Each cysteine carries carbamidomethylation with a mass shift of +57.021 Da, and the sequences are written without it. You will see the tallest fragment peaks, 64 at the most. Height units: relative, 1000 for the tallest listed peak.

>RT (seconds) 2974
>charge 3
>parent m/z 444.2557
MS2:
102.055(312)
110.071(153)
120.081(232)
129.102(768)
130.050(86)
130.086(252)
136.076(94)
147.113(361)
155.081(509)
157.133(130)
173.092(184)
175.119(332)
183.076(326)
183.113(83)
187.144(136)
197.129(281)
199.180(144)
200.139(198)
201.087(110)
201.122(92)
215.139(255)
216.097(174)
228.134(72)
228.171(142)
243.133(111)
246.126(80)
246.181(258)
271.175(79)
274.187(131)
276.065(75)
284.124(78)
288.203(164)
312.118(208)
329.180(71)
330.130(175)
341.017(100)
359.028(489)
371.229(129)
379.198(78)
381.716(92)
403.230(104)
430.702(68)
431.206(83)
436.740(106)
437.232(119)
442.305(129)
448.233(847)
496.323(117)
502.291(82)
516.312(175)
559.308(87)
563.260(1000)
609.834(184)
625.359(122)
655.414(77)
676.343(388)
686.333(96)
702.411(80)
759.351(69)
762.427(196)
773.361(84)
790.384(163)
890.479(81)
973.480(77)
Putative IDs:
1. VKLTVNLDCIR 0.99
Mods: only the fixed ones | Error: +1.1 ppm | Intensity explained: 29% | Bond coverage: 8 of 10 | Precursor neutral mass: 1329.745 Da | Stretches of unproven order: V1-K2, L3-T4
Fragment assignments: [(175.119, "y1"), (288.203, "y2"), (448.233, "y3"), (563.260, "y4"), (676.343, "y5"), (790.384, "y6"), (228.171, "b2"), (442.305, "b4"), (655.414, "b6"), (271.175, "y2-NH3"), (431.206, "y3-NH3"), (773.361, "y6-NH3"), (973.480, "y8-NH3")]

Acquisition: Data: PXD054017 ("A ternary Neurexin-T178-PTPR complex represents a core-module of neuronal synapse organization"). The study's record names Mus musculus and Rattus norvegicus. Enzymatic digestion was performed using trypsin.